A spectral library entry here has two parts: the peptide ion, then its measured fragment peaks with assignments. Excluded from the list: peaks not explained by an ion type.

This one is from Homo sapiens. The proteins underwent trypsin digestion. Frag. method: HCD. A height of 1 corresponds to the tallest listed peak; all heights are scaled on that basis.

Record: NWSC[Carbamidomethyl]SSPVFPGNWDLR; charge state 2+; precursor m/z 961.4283
120.079;0.10 [immonium F]
273.133;0.43 [a2]
288.202;0.50 [y2]
301.129;0.49 [b2]
388.157;0.18 [b3]
857.424;1.00 [y7]
1004.497;0.20 [y8]
1200.615;0.95 [y10]
1287.651;0.30 [y11]
1374.684;0.28 [y12]
1534.713;0.24 [y13]
1621.740;0.31 [y14]
Assignment confidence: 90%

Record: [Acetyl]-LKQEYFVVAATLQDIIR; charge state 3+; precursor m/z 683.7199
158.092;0.10 [y1-NH3]
175.119;0.47 [y1]
242.150;0.35 [internal-VAA]
288.203;0.15 [y2]
401.286;0.37 [y3]
475.748;0.10 [b7^2+]
516.313;0.32 [y4]
525.289;0.12 [b8^2+]
627.349;0.08 [y5-NH3]
644.371;1.00 [y5]
757.456;0.59 [y6]
851.427;0.41 [b6]
858.504;0.92 [y7]
929.542;0.83 [y8]
932.478;0.09 [b7-H2O]
950.497;0.66 [b7]
982.567;0.25 [y9-H2O]
1000.572;0.67 [y9]
1031.545;0.09 [b8-H2O]
1099.644;0.26 [y10]
Assignment confidence: 99%

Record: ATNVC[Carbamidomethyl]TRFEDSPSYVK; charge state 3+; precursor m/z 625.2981
129.102;0.19 [y1-H2O]
130.086;0.13 [y1-NH3]
133.043;0.03 [immonium C(cam)]
136.076;0.26 [immonium Y]
145.097;0.33 [a2]
147.113;0.22 [y1]
155.082;0.09 [b2-H2O]
173.092;0.25 [b2]
185.092;0.02 [internal-SP]
186.124;0.21 [internal-NV-CO]
198.088;0.03 [internal-TN-H2O]
214.118;0.08 [internal-NV]
216.098;0.10 [internal-TN]
246.181;0.17 [y2]
269.124;0.14 [b3-H2O]
287.135;0.17 [b3]
330.144;0.03 [internal-PSY-H2O]
348.155;0.03 [internal-PSY]
358.209;0.09 [a4]
386.204;0.03 [b4]
409.245;0.11 [y3]
447.226;0.05 [internal-PSYV]
593.335;0.16 [y5]
619.294;0.06 [parent-H2O^3+]
664.829;0.28 [y11^2+]
680.363;0.49 [y6]
735.837;0.07 [y12-H2O^2+]
744.843;0.88 [y12^2+]
778.355;0.03 [y7-NH3]
794.378;0.53 [y13^2+]
842.891;0.15 [y14-NH3^2+]
851.399;1.00 [y14^2+]
893.411;0.09 [y15-NH3^2+]
901.916;0.09 [y15^2+]
902.417;0.12 [y15^2+ M+1]
924.430;0.07 [y8]
925.440;0.07 [y8 M+1]
1071.497;0.08 [y9]
Assignment confidence: 99%